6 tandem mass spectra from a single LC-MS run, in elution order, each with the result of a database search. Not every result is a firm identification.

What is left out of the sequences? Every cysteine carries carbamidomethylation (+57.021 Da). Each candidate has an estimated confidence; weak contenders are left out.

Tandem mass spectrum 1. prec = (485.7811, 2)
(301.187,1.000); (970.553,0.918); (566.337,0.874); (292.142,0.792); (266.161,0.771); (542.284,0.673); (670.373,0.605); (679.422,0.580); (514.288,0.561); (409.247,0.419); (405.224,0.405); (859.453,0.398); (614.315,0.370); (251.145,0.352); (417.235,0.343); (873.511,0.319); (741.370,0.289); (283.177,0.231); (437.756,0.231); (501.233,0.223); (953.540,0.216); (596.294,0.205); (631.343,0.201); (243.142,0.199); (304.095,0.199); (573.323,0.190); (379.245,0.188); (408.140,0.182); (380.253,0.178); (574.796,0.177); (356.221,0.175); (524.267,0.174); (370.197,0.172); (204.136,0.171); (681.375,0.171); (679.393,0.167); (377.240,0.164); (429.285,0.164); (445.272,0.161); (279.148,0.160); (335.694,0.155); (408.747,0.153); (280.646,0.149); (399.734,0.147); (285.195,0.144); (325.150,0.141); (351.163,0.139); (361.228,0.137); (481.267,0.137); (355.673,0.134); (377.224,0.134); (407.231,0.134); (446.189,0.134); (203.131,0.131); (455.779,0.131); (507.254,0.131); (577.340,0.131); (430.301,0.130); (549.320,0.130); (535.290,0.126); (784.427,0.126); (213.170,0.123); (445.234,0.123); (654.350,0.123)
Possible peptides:
1) PGHIHKPGK: secure
Interpreted peaks:
(301.187,1.000) y(3); (970.553,0.918) ?; (566.337,0.874) y(5); (292.142,0.792) b(3); (266.161,0.771) ?; (542.284,0.673) b(5); (670.373,0.605) b(6); (679.422,0.580) y(6); (514.288,0.561) a(5); (409.247,0.419) ?; (405.224,0.405) b(4); (859.453,0.398) ?; (614.315,0.370) ?; (251.145,0.352) ?; (417.235,0.343) ?; (873.511,0.319) y(8); (741.370,0.289) ?; (283.177,0.231) y(3)-H2O; (437.756,0.231) ?; (501.233,0.223) ?; (953.540,0.216) ?; (596.294,0.205) ?; (631.343,0.201) ?; (243.142,0.199) ?; (304.095,0.199) ?; (573.323,0.190) ?; (379.245,0.188) int. IHK; (408.140,0.182) ?; (380.253,0.178) ?; (574.796,0.177) ?; (356.221,0.175) ?; (524.267,0.174) b(5)-H2O; (370.197,0.172) ?; (204.136,0.171) y(2); (681.375,0.171) ?; (679.393,0.167) ?; (377.240,0.164) ?; (429.285,0.164) y(4); (445.272,0.161) ?; (279.148,0.160) ?; (335.694,0.155) b(6)^2; (408.747,0.153) y(7)^2; (280.646,0.149) ?; (399.734,0.147) ?; (285.195,0.144) ?; (325.150,0.141) ?; (351.163,0.139) ?; (361.228,0.137) ?; (481.267,0.137) ?; (355.673,0.134) ?; (377.224,0.134) ?; (407.231,0.134) ?; (446.189,0.134) ?; (203.131,0.131) ?; (455.779,0.131) ?; (507.254,0.131) ?; (577.340,0.131) ?; (430.301,0.130) ?; (549.320,0.130) y(5)-NH3; (535.290,0.126) ?; (784.427,0.126) ?; (213.170,0.123) ?; (445.234,0.123) int. GHIH; (654.350,0.123) ?

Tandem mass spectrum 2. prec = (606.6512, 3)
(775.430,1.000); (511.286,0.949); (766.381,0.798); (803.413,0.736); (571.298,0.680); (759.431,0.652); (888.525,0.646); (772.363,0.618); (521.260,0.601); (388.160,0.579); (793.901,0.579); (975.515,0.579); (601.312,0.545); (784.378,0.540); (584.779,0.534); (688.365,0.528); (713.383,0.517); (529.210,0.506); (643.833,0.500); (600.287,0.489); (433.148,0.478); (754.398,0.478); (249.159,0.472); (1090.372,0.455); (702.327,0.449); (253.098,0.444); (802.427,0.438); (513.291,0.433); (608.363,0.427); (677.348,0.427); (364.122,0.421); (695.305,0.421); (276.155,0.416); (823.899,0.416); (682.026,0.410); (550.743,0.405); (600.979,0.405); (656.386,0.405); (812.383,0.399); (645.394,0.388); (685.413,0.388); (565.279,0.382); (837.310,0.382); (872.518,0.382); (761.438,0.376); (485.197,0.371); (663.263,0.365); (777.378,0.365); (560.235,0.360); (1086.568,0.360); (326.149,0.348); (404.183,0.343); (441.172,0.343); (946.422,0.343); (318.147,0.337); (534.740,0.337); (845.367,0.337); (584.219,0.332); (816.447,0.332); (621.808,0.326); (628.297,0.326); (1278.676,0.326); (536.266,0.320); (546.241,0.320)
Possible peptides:
1) TITSHDAGYINKQLEK: favoured
Interpreted peaks:
(775.430,1.000) ?; (511.286,0.949) ?; (766.381,0.798) ?; (803.413,0.736) ?; (571.298,0.680) ?; (759.431,0.652) y(6); (888.525,0.646) ?; (772.363,0.618) ?; (521.260,0.601) b(10)-H2O^2; (388.160,0.579) ?; (793.901,0.579) y(14)-NH3^2; (975.515,0.579) ?; (601.312,0.545) p-NH3^3 13C; (784.378,0.540) ?; (584.779,0.534) ?; (688.365,0.528) ?; (713.383,0.517) ?; (529.210,0.506) ?; (643.833,0.500) ?; (600.287,0.489) ?; (433.148,0.478) ?; (754.398,0.478) ?; (249.159,0.472) ?; (1090.372,0.455) ?; (702.327,0.449) ?; (253.098,0.444) ?; (802.427,0.438) ?; (513.291,0.433) ?; (608.363,0.427) ?; (677.348,0.427) ?; (364.122,0.421) ?; (695.305,0.421) ?; (276.155,0.416) y(2); (823.899,0.416) ?; (682.026,0.410) ?; (550.743,0.405) ?; (600.979,0.405) p-NH3^3; (656.386,0.405) ?; (812.383,0.399) ?; (645.394,0.388) y(5); (685.413,0.388) ?; (565.279,0.382) ?; (837.310,0.382) ?; (872.518,0.382) y(7); (761.438,0.376) ?; (485.197,0.371) ?; (663.263,0.365) ?; (777.378,0.365) ?; (560.235,0.360) ?; (1086.568,0.360) ?; (326.149,0.348) ?; (404.183,0.343) ?; (441.172,0.343) ?; (946.422,0.343) b(9); (318.147,0.337) ?; (534.740,0.337) ?; (845.367,0.337) ?; (584.219,0.332) ?; (816.447,0.332) ?; (621.808,0.326) ?; (628.297,0.326) ?; (1278.676,0.326) y(11); (536.266,0.320) ?; (546.241,0.320) ?

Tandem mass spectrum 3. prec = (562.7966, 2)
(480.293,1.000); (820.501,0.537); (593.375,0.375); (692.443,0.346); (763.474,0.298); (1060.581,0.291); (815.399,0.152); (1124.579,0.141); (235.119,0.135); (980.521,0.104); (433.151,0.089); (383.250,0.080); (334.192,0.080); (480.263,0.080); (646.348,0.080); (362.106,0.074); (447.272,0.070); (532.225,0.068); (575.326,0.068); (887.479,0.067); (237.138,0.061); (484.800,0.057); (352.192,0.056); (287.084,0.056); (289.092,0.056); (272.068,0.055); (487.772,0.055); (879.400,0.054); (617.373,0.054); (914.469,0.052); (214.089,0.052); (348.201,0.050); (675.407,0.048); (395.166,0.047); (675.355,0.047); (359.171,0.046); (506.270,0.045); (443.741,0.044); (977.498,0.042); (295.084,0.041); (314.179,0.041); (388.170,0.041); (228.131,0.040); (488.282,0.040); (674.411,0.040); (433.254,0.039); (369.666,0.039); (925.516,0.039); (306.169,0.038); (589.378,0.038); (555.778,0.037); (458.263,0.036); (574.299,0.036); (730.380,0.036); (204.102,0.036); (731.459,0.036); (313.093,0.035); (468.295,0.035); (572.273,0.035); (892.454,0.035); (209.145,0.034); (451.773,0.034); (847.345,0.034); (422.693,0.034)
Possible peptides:
1) GSCGAVLPHVK: secure
Interpreted peaks:
(480.293,1.000) y(4); (820.501,0.537) y(8); (593.375,0.375) y(5); (692.443,0.346) y(6); (763.474,0.298) y(7); (1060.581,0.291) ?; (815.399,0.152) ?; (1124.579,0.141) p; (235.119,0.135) int. PH; (980.521,0.104) y(9); (433.151,0.089) b(5); (383.250,0.080) ?; (334.192,0.080) ?; (480.263,0.080) ?; (646.348,0.080) ?; (362.106,0.074) b(4); (447.272,0.070) int. VLPH; (532.225,0.068) b(6); (575.326,0.068) ?; (887.479,0.067) ?; (237.138,0.061) ?; (484.800,0.057) ?; (352.192,0.056) ?; (287.084,0.056) b(3)-H2O; (289.092,0.056) ?; (272.068,0.055) ?; (487.772,0.055) ?; (879.400,0.054) b(9); (617.373,0.054) ?; (914.469,0.052) ?; (214.089,0.052) ?; (348.201,0.050) int. LPH; (675.407,0.048) y(6)-NH3; (395.166,0.047) ?; (675.355,0.047) ?; (359.171,0.046) ?; (506.270,0.045) ?; (443.741,0.044) ?; (977.498,0.042) ?; (295.084,0.041) ?; (314.179,0.041) ?; (388.170,0.041) ?; (228.131,0.040) ?; (488.282,0.040) ?; (674.411,0.040) ?; (433.254,0.039) ?; (369.666,0.039) ?; (925.516,0.039) ?; (306.169,0.038) ?; (589.378,0.038) ?; (555.778,0.037) ?; (458.263,0.036) ?; (574.299,0.036) ?; (730.380,0.036) ?; (204.102,0.036) ?; (731.459,0.036) ?; (313.093,0.035) ?; (468.295,0.035) ?; (572.273,0.035) ?; (892.454,0.035) ?; (209.145,0.034) ?; (451.773,0.034) ?; (847.345,0.034) ?; (422.693,0.034) ?

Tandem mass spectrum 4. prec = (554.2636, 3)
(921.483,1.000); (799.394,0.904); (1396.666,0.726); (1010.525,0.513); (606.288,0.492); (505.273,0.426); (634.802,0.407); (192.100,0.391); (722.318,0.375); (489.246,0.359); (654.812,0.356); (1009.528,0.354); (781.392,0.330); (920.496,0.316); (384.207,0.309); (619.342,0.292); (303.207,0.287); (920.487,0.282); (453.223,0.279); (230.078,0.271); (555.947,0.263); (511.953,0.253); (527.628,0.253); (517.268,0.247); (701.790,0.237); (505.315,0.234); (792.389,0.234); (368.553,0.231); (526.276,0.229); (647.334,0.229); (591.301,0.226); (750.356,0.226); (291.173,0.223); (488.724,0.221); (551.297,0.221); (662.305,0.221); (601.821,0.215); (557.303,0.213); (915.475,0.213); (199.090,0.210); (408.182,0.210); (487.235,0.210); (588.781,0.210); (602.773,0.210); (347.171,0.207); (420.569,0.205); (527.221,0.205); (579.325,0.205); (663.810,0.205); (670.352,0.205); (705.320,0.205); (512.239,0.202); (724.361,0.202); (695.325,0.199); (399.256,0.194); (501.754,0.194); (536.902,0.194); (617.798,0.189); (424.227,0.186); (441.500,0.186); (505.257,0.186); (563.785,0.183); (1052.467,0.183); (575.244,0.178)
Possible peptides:
1) YTAGSGDPLEHESVKA: probable
Interpreted peaks:
(921.483,1.000) ?; (799.394,0.904) y(7); (1396.666,0.726) y(14); (1010.525,0.513) ?; (606.288,0.492) int. PLEHE; (505.273,0.426) y(9)^2; (634.802,0.407) y(12)^2; (192.100,0.391) ?; (722.318,0.375) b(14)^2; (489.246,0.359) ?; (654.812,0.356) y(13)-NH3^2; (1009.528,0.354) y(9); (781.392,0.330) y(7)-H2O; (920.496,0.316) ?; (384.207,0.309) ?; (619.342,0.292) ?; (303.207,0.287) ?; (920.487,0.282) ?; (453.223,0.279) ?; (230.078,0.271) ?; (555.947,0.263) ?; (511.953,0.253) ?; (527.628,0.253) ?; (517.268,0.247) ?; (701.790,0.237) ?; (505.315,0.234) ?; (792.389,0.234) ?; (368.553,0.231) ?; (526.276,0.229) ?; (647.334,0.229) ?; (591.301,0.226) y(11)^2; (750.356,0.226) ?; (291.173,0.223) ?; (488.724,0.221) ?; (551.297,0.221) ?; (662.305,0.221) ?; (601.821,0.215) ?; (557.303,0.213) ?; (915.475,0.213) ?; (199.090,0.210) ?; (408.182,0.210) ?; (487.235,0.210) ?; (588.781,0.210) ?; (602.773,0.210) ?; (347.171,0.207) ?; (420.569,0.205) ?; (527.221,0.205) ?; (579.325,0.205) ?; (663.810,0.205) ?; (670.352,0.205) y(6); (705.320,0.205) ?; (512.239,0.202) ?; (724.361,0.202) ?; (695.325,0.199) ?; (399.256,0.194) ?; (501.754,0.194) ?; (536.902,0.194) ?; (617.798,0.189) ?; (424.227,0.186) ?; (441.500,0.186) ?; (505.257,0.186) ?; (563.785,0.183) ?; (1052.467,0.183) ?; (575.244,0.178) ?

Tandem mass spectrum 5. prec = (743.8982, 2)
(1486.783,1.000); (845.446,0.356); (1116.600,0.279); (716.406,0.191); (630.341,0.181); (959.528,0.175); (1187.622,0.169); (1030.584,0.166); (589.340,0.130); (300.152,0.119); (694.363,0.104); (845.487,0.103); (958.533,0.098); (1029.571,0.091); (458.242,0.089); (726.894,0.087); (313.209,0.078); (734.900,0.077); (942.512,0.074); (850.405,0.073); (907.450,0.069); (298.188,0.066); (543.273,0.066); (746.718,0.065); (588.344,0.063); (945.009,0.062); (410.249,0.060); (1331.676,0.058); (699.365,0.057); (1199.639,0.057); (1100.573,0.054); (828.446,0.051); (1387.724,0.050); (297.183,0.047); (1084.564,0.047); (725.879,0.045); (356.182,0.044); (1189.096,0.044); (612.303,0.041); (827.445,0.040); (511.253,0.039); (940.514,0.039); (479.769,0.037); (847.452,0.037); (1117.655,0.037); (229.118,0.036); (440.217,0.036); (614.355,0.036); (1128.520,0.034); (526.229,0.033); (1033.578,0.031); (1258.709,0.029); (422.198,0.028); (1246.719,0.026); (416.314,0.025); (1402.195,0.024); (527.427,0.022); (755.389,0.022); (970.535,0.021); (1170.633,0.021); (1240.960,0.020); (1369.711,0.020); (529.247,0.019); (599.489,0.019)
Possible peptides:
1) VEAASALEQGDLKR: secure
Interpreted peaks:
(1486.783,1.000) p; (845.446,0.356) y(7); (1116.600,0.279) y(10); (716.406,0.191) y(6); (630.341,0.181) ?; (959.528,0.175) ?; (1187.622,0.169) y(11); (1030.584,0.166) ?; (589.340,0.130) ?; (300.152,0.119) b(3); (694.363,0.104) y(13)^2; (845.487,0.103) ?; (958.533,0.098) y(8); (1029.571,0.091) y(9); (458.242,0.089) ?; (726.894,0.087) ?; (313.209,0.078) ?; (734.900,0.077) p-H2O^2; (942.512,0.074) ?; (850.405,0.073) ?; (907.450,0.069) ?; (298.188,0.066) ?; (543.273,0.066) ?; (746.718,0.065) ?; (588.344,0.063) y(5); (945.009,0.062) ?; (410.249,0.060) ?; (1331.676,0.058) ?; (699.365,0.057) ?; (1199.639,0.057) ?; (1100.573,0.054) ?; (828.446,0.051) ?; (1387.724,0.050) y(13); (297.183,0.047) ?; (1084.564,0.047) ?; (725.879,0.045) ?; (356.182,0.044) ?; (1189.096,0.044) ?; (612.303,0.041) ?; (827.445,0.040) y(7)-H2O; (511.253,0.039) b(6)-H2O; (940.514,0.039) y(8)-H2O; (479.769,0.037) y(8)^2; (847.452,0.037) ?; (1117.655,0.037) ?; (229.118,0.036) b(2); (440.217,0.036) b(5)-H2O; (614.355,0.036) ?; (1128.520,0.034) ?; (526.229,0.033) ?; (1033.578,0.031) ?; (1258.709,0.029) ?; (422.198,0.028) ?; (1246.719,0.026) ?; (416.314,0.025) ?; (1402.195,0.024) ?; (527.427,0.022) ?; (755.389,0.022) ?; (970.535,0.021) ?; (1170.633,0.021) ?; (1240.960,0.020) ?; (1369.711,0.020) y(13)-H2O; (529.247,0.019) ?; (599.489,0.019) ?

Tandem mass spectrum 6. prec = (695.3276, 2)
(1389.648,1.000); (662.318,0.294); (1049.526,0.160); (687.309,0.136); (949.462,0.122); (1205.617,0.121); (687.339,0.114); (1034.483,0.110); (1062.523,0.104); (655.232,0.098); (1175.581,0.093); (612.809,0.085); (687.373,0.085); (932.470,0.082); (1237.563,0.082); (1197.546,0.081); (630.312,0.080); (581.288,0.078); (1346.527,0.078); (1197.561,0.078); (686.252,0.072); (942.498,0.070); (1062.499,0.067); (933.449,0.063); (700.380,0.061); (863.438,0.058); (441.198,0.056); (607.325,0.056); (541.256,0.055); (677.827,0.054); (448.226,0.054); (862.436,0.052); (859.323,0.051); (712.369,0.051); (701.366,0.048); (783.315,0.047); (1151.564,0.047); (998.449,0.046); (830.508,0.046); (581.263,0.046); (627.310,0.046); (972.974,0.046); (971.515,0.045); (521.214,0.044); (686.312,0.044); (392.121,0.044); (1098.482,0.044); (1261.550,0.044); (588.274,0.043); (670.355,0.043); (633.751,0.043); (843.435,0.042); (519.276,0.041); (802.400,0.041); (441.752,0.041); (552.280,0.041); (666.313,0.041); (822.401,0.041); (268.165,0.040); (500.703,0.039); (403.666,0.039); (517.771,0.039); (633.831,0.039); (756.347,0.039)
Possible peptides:
1) KYDDNFM[+15.9949]SVVR: outside chance
Interpreted peaks:
(1389.648,1.000) p; (662.318,0.294) ?; (1049.526,0.160) ?; (687.309,0.136) ?; (949.462,0.122) ?; (1205.617,0.121) ?; (687.339,0.114) ?; (1034.483,0.110) y(9)-CH4SO; (1062.523,0.104) ?; (655.232,0.098) ?; (1175.581,0.093) ?; (612.809,0.085) ?; (687.373,0.085) ?; (932.470,0.082) ?; (1237.563,0.082) ?; (1197.546,0.081) b(10)-H2O; (630.312,0.080) ?; (581.288,0.078) ?; (1346.527,0.078) ?; (1197.561,0.078) y(10)-CH4SO; (686.252,0.072) ?; (942.498,0.070) ?; (1062.499,0.067) ?; (933.449,0.063) ?; (700.380,0.061) ?; (863.438,0.058) ?; (441.198,0.056) ?; (607.325,0.056) y(5); (541.256,0.055) ?; (677.827,0.054) ?; (448.226,0.054) ?; (862.436,0.052) ?; (859.323,0.051) ?; (712.369,0.051) ?; (701.366,0.048) ?; (783.315,0.047) b(6); (1151.564,0.047) ?; (998.449,0.046) ?; (830.508,0.046) ?; (581.263,0.046) ?; (627.310,0.046) ?; (972.974,0.046) ?; (971.515,0.045) ?; (521.214,0.044) ?; (686.312,0.044) p-H2O^2; (392.121,0.044) ?; (1098.482,0.044) y(9); (1261.550,0.044) y(10); (588.274,0.043) ?; (670.355,0.043) ?; (633.751,0.043) ?; (843.435,0.042) ?; (519.276,0.041) ?; (802.400,0.041) ?; (441.752,0.041) ?; (552.280,0.041) ?; (666.313,0.041) ?; (822.401,0.041) ?; (268.165,0.040) ?; (500.703,0.039) ?; (403.666,0.039) ?; (517.771,0.039) ?; (633.831,0.039) ?; (756.347,0.039) ?

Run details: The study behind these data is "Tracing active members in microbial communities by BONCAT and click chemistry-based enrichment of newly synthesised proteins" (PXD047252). The study covers Saccharomyces cerevisiae and Escherichia coli str. K-12 substr. W3110. The digesting enzyme was trypsin. MS used: Bruker Daltonics timsTOF series.